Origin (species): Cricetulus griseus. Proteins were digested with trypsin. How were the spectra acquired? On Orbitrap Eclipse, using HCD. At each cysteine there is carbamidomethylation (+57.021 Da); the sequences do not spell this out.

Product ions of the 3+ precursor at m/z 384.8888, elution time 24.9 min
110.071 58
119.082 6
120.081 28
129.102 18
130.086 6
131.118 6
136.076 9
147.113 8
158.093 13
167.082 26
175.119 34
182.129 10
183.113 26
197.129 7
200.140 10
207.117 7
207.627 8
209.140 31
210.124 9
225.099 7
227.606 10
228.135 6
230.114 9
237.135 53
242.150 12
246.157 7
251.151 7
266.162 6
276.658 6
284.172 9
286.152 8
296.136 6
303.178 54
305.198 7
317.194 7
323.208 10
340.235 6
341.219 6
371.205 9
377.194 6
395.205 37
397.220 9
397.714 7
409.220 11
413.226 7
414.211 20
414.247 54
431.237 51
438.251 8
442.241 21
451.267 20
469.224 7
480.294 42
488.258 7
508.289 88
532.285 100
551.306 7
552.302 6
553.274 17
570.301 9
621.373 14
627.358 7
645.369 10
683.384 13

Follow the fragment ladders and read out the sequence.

Precursor neutral mass is 1151.645 Da (m/z 384.8888, charge state 3+).

We read the y series from the C-terminus, starting from water plus a proton (19.018):
y1 175.119: +156.101 = R
y2 246.157: +71.038 = A
y3 303.178: +57.021 = G
y4 431.237: +128.059 = Q
y5 532.285: +101.048 = T
y6 645.369: +113.084 = L/I
Delta (MH+ - last y): 507.28 = a stretch of undetermined residues

The b-ion series, read from the N-terminus, with a start of 1.007 (one proton):
b2 237.135: +236.128 = a gap that fits H + V (order open)
b4 395.205: +158.070 = a gap that fits A + S, or G + T (order open)
b5 508.289: +113.084 = L/I
b6 621.373: +113.084 = L/I

These singly charged ions give only part of the sequence: [gap 236.128][gap 158.070]LLTQGAR. Leu and Ile weigh the same, so both are written L.

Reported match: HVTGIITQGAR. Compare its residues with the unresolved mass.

236.128 Da is HV, whose residues add up to 236.127.
158.070 Da is TG, whose residues add up to 158.069.
Calculated mass 1151.641 Da; observed 1151.645 Da.

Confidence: 99%
Ion assignments: y5 532.285, b5 508.289, H immonium 110.071, y3 303.178, b2 237.135, y4 431.237, a5 480.294, b4 395.205, y1 175.119, a2 209.140, y4-NH3 414.211, b6 621.373, y1-NH3 158.093, y6 645.369, int TQ 230.114, y3-NH3 286.152, y4-H2O 413.226, y2 246.157, y6-H2O 627.358, b4-H2O 377.194
Probable co-eluting peptide: QVLQLQASHK, charge 3, m/z 384.56; its peaks: y1 147.113, b2 228.135, y2 284.172, b3 341.219, y3 371.205, y4 442.241, y5 570.301, y6 683.384